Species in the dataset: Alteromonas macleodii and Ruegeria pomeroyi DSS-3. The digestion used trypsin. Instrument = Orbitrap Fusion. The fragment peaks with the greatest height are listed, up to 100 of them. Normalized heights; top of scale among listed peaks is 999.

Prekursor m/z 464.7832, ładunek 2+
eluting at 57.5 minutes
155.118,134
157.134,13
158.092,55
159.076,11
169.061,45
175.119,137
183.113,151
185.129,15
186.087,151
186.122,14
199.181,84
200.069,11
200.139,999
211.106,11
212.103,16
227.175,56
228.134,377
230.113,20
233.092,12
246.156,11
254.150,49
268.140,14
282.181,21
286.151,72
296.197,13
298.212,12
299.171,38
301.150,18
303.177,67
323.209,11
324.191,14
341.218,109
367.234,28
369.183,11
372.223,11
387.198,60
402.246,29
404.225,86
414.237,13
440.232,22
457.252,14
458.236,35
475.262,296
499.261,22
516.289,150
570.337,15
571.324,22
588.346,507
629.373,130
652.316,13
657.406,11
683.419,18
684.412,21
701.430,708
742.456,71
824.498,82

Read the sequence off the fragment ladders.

The precursor's neutral mass is 927.552 Da, given m/z 464.7832 and charge 2+.

The y series goes from the C-terminus, and its starting value is water plus a proton (19.018):
y1 175.119: +156.101 = R
y2 246.156: +71.037 = A
y3 303.177: +57.021 = G
y4 404.225: +101.048 = T
y5 475.262: +71.037 = A
y6 588.346: +113.084 = L/I
y7 701.430: +113.084 = L/I
Gap from the last y ion to MH+: 227.13 = tentatively A + R, or L/I + N, or Q + V, order unknown

Beginning at a proton (1.007), read the b ions from the N-terminus:
b2 228.134: +227.127 = tentatively A + R, or L/I + N, or Q + V, order unknown
b3 341.218: +113.084 = L/I

From these steps alone: <gap 227.127>LLATGAR. L stands for leucine or isoleucine, which have the same mass.

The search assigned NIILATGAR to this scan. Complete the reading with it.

227.127: NI, 227.127 by calculation
Calculated mass 927.550 Da; observed 927.552 Da.

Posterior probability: 99%
Annotation: 200.139 [a2], 701.430 [y7], 588.346 [y6], 228.134 [b2], 475.262 [y5], 175.119 [y1], 341.218 [b3], 404.225 [y4], 199.181 [internal II-CO], 286.151 [y3-NH3], 303.177 [y3], 387.198 [y4-NH3], 227.175 [internal II], 158.092 [y1-NH3], 458.236 [y5-NH3], 571.324 [y6-NH3], 230.113 [internal ATG], 301.150 [internal ATGA], 212.103 [internal ATG-H2O], 570.337 [y6-H2O], 185.129 [internal LA], 457.252 [y5-H2O], 324.191 [b3-NH3], 157.134 [internal LA-CO], 298.212 [internal ILA], 323.209 [b3-H2O], 211.106 [b2-NH3], 246.156 [y2], 159.076 [internal TG]
Probably co-isolated: ANLLNVQR, 2+, precursor 464.27. Ions: 186.087 [b2], 299.171 [b3], 402.246 [y3], 516.289 [y4], 629.373 [y5], 742.456 [y6]